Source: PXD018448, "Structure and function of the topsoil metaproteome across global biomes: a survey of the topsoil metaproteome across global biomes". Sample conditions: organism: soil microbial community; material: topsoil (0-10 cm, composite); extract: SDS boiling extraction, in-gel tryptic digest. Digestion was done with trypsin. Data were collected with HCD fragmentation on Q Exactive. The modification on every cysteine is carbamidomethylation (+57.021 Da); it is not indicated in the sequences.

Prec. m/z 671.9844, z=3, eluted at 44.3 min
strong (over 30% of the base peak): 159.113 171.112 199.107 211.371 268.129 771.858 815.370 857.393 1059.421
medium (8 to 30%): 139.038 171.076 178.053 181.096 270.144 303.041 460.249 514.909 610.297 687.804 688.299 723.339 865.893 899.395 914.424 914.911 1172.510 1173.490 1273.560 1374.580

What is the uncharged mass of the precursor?
The calculation (m/z − 1.00728) × 3 returns 2012.931 Da.

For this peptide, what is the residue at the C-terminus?
Arginine, i.e. R.

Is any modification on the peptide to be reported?
No modification to report.

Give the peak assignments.
899.395,y7
1059.421,y8
1172.510,y9
1273.560,y10
687.804,y11++
723.339,y12++
771.858,y13++
815.370,y14++
865.893,y15++
914.424,y16++
857.393,y15-NH3++
159.113,a2
171.112,int(PT-CO)
181.096,int(PT-H2O)
199.107,int(PT)
270.144,int(PAT)
688.299,y11++ M+1

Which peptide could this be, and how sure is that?
- SVPTSPATTICSSDKFCR, 0.99